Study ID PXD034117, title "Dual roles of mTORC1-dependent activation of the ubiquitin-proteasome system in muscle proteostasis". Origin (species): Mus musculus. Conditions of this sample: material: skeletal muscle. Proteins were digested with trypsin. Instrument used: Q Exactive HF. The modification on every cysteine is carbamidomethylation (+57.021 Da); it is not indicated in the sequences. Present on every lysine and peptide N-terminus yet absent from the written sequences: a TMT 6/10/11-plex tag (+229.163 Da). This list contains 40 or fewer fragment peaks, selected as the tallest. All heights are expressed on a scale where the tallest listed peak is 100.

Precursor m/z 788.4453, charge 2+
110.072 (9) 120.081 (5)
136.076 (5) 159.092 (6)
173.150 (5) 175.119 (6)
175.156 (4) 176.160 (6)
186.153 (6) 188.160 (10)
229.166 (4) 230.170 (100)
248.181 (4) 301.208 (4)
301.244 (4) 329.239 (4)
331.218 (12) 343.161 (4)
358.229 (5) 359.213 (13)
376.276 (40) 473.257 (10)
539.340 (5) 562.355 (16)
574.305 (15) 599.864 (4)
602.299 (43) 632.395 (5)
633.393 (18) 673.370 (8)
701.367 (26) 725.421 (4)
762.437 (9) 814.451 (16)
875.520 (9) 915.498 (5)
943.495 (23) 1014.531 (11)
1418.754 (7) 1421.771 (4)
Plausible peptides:
1) ENEVLEAWK 99%
Theoretical neutral mass: 1574.8710 Da; Error: +3.2 ppm; Matched intensity: 77%; Bonds covered: 8 of 8; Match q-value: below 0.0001; Residues the ladder does not order: none
Ions assigned:
* 159.092 = immonium W
* 230.170 = tag ion
* 331.218 = a1+
* 343.161 = internal NEV
* 359.213 = b1+
* 376.276 = y1+
* 473.257 = b2+
* 562.355 = y2+
* 574.305 = a3+
* 602.299 = b3+
* 633.393 = y3+
* 673.370 = a4+
* 701.367 = b4+
* 762.437 = y4+
* 814.451 = b5+
* 875.520 = y5+
* 915.498 = a6+
* 943.495 = b6+
* 1014.531 = b7+